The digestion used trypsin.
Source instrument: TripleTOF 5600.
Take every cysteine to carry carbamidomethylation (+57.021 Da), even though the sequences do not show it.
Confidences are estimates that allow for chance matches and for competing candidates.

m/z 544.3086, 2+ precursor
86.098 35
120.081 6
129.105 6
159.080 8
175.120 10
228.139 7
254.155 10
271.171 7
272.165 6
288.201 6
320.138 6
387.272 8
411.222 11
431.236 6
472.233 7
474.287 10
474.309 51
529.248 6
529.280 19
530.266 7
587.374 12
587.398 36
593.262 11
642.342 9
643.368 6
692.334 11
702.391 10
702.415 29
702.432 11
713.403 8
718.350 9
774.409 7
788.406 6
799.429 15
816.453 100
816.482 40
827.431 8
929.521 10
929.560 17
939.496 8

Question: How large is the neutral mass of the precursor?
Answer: The value is 1086.603 Da, the product of (m/z − 1.00728) and 2.

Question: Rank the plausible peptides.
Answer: GTINDISVLR (0.99)

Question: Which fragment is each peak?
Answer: y1 +R = 175.120, y2 +L = 288.201, y3 +V = 387.272, y4 +S = 474.309, y5 +I = 587.398, y6 +D = 702.415, y7 +N = 816.453, b3 +GTI = 272.165, y2-17 = 271.171, y7-17 = 799.429, b3-18 = 254.155, Imm-L/I = 86.098

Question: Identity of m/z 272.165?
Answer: Ion: b3. m/z: 272.165. Corresponds to the first 3 residues (GTI), charge 1+.

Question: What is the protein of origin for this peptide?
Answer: Alanyl-tRNA editing protein Aarsd1 (AARSD1, Q9BTE6), residues 62 to 71.

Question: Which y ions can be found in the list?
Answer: y1, y2, y3, y4, y5, y6 and y7.